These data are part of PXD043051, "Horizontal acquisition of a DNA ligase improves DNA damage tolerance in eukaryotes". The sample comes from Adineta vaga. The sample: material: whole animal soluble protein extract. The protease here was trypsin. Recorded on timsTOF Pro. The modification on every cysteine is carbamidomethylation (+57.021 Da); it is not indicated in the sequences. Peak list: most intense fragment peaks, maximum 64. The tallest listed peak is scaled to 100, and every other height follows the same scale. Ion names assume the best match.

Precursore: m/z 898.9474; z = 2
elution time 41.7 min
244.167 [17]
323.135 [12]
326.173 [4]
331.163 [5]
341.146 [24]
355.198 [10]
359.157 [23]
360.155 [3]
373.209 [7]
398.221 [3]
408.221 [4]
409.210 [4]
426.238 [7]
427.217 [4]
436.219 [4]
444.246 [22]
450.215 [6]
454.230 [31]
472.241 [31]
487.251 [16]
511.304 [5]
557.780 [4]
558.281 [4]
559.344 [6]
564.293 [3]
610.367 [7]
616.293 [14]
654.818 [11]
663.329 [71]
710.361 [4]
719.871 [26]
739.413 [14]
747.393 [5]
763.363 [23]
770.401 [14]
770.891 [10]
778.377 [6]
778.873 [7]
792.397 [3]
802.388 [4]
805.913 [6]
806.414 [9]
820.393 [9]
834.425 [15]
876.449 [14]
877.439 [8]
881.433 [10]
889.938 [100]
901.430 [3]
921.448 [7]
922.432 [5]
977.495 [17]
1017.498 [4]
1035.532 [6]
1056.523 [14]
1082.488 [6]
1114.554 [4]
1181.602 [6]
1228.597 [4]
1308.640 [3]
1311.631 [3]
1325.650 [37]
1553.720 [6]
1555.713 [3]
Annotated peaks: 889.938 [precursor-H2O^2], 663.329 [y11^2], 1325.650 [y11], 454.230 [b5-H2O], 472.241 [b5], 719.871 [y12^2], 341.146 [b4-H2O], 359.157 [b4], 763.363 [y6], 444.246 [a5], 977.495 [y8], 244.167 [y2], 487.251 [y4], 834.425 [y15^2], 616.293 [y5], 876.449 [y7], 770.401 [y13^2], 654.818 [y11-NH3^2], 355.198 [y3-H2O], 820.393 [b8], 806.414 [y14^2 iso1], 373.209 [y3], 921.448 [b9], 426.238 [int(TLPN)], 805.913 [y14^2], 1553.720 [b14], 1181.602 [b11], 331.163 [a4], 558.281 [y9^2 iso1], 1114.554 [y9], 1228.597 [y10], 710.361 [int(PNHTLF)], 557.780 [y9^2], 1017.498 [b10-NH3], 802.388 [b8-H2O], 792.397 [a8]
Call: EGATLPNHTLFENEPK 99%
Mods: none | Chemical formula: C79H121N21O27 | Calculated mass: 1795.8741 Da | Share of listed intensity explained: 78% | Stretches of unproven order: P15-K16